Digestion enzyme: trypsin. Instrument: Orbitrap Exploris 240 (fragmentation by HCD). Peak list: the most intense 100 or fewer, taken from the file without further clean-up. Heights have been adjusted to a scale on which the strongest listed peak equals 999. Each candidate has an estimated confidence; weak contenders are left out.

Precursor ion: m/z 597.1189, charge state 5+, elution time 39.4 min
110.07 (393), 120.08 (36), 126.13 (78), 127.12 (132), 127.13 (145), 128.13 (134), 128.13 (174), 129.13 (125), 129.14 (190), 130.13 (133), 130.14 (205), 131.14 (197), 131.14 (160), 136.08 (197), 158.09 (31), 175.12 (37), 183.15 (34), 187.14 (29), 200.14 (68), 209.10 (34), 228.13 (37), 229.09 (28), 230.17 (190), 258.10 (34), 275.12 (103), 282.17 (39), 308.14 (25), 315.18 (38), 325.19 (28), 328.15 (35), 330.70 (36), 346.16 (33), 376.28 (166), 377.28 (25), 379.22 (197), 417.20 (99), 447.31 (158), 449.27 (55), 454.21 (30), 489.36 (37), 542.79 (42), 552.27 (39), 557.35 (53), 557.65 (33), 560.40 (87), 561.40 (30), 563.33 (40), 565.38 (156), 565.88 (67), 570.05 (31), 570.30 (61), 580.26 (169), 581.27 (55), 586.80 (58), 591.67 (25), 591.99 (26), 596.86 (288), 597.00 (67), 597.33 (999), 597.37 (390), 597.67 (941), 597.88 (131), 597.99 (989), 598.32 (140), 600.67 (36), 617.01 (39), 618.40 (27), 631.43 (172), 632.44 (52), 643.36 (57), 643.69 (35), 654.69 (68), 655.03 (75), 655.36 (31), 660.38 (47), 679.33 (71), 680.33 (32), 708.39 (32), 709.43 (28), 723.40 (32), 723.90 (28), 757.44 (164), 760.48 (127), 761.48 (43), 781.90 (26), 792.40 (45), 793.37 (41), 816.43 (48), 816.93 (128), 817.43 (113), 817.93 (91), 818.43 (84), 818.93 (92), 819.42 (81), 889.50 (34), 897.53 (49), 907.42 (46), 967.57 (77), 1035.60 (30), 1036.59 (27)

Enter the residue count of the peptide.
Its length is 22 residues.

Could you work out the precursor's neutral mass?
By the relation M = (m/z − 1.00728) × 5, M is 2980.558 Da.

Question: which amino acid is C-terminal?
Lysine (K).

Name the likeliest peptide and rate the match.
HHAAYVNNLNATEEK[TMT6plex]YHEALAK[TMT6plex]
Reliability: 99%
Competing matches: none

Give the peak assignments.
376.28 is y1 +K[TMT6plex] | 447.31 is y2 +A | 560.40 is y3 +L | 631.43 is y4 +A | 760.48 is y5 +E | 897.53 is y6 +H | 449.27 is y6^2 | 709.43 is y8^2 +K[TMT6plex]Y | 654.69 is y13^3 | 275.12 is b2 +HH | 346.16 is b3 +A | 417.20 is b4 +A | 209.10 is b4^2 | 580.26 is b5 +Y | 679.33 is b6 +V | 793.37 is b7 +N | 907.42 is b8 +N | 454.21 is b8^2 | 328.15 is b3-H2O | 552.27 is a5 | 200.14 is int(NL-CO) | 228.13 is int(NL) | 229.09 is int(NN) | 110.07 is imm. H | 136.08 is imm. Y | 230.17 is whole tag | 126.13 is reporter ion | 127.12 is reporter ion | 127.13 is reporter ion | 128.13 is reporter ion | 128.13 is reporter ion | 129.13 is reporter ion | 129.14 is reporter ion | 130.13 is reporter ion | 130.14 is reporter ion | 131.14 is reporter ion | 131.14 is reporter ion | 377.28 is y1+i | 561.40 is y3+i | 581.27 is b5+i | 632.44 is y4+i | 655.03 is y13^3+i | 655.36 is y13^3+2i | 680.33 is b6+i | 761.48 is y5+i